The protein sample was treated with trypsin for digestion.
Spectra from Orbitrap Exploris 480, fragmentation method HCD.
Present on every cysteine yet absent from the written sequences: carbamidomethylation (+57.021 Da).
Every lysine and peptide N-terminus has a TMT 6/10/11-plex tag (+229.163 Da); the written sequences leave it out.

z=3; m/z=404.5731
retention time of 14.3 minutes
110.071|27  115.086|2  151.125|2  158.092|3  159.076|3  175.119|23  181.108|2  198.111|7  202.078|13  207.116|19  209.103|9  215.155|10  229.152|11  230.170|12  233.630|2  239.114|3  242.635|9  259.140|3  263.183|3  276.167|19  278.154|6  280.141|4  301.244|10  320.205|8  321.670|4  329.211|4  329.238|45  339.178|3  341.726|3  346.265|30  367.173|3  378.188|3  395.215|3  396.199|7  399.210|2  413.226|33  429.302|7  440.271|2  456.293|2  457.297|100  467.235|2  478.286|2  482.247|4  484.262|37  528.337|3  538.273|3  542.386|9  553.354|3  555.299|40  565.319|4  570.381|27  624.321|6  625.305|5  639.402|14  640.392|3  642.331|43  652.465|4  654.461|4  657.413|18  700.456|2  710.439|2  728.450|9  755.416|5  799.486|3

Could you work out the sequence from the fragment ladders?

Precursor: m/z 404.5731; charge: 3+; neutral mass: 1210.697 Da.

Reading from the C-terminal end, the y series starts at water plus a proton (19.018):
y1 175.119: +156.101 = R
y2 276.167: +101.048 = T
y3 413.226: +137.059 = H
y4 484.262: +71.036 = A
y5 555.299: +71.037 = A
y6 642.331: +87.032 = S
y7 755.416: +113.085 = L/I
Going from the last y ion to the whole peptide (MH+): 456.29 = tentatively A + R, or L/I + N, or Q + V, after taking off the terminal +229.16, order unknown

The b ions, taken from the N-terminus, build up from a proton (1.007):
b1 329.238: +328.231 = V with the terminal +229.16
b2 457.297: +128.059 = Q
b3 570.381: +113.084 = L/I
b4 657.413: +87.032 = S
b5 728.450: +71.037 = A
b6 799.486: +71.036 = A
Step from the final b ion to the whole peptide (MH+ - H2O): 394.21 = an unread stretch

Peptide matched to the spectrum: VQLSAAHTR, computed mass 1210.699 Da. The ladders do not distinguish L from I.

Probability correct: 99%
Fragment matches:
  457.297 b2
  329.238 b1
  642.331 y6
  555.299 y5
  484.262 y4
  413.226 y3
  570.381 b3
  110.071 Imm-H
  175.119 y1
  276.167 y2
  207.116 y3(2+)
  657.413 b4
  639.402 b4-18
  230.170 whole tag
  301.244 a1
  728.450 b5
  209.103 int AH
  242.635 y4(2+)
  542.386 a3
  429.302 a2
  198.111 y3-18(2+)
  396.199 y3-17
  624.321 y6-18
  278.154 y5(2+)
  625.305 y6-17
  755.416 y7
  280.141 int AAH
  321.670 y6(2+)
  259.140 y2-17
  640.392 b4-17
  239.114 int HT
  538.273 y5-17
  159.076 int SA
  158.092 y1-17
  799.486 b6
  367.173 int SAAH
  553.354 b3-17
  395.215 y3-18
  700.456 a5
  710.439 b5-18
  467.235 y4-17
  440.271 b2-17
  181.108 int AH-28
  233.630 y4-18(2+)